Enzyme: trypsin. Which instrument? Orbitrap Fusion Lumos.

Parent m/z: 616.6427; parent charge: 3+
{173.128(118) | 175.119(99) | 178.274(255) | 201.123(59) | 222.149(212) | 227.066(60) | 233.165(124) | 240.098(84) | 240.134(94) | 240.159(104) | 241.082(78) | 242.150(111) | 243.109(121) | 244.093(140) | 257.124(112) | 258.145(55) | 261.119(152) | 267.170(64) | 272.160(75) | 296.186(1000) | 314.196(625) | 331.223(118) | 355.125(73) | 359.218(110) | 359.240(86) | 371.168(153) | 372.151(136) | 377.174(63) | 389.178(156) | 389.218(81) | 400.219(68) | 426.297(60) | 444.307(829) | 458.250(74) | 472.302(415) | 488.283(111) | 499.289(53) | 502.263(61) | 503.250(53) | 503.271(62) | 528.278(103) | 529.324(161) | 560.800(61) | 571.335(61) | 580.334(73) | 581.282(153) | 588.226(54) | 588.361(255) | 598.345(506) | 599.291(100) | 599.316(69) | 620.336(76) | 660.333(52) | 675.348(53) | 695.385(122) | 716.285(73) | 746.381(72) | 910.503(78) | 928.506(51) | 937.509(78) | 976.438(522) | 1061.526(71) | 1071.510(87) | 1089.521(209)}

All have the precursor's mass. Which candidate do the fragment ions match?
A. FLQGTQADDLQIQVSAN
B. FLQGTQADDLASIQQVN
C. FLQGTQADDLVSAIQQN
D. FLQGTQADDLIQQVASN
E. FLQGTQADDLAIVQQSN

Answer: C

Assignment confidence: 0.99
Peak assignments:
y2: 261.119
y3: 389.178
y4: 502.263
y6: 660.333
b3: 389.218
b6: 675.348
b7: 746.381
b9: 976.438
b10: 1089.521
y2-H2O: 243.109
y2-NH3: 244.093
y3-H2O: 371.168
y3-NH3: 372.151
b10-H2O: 1071.510
a2: 233.165
a10: 1061.526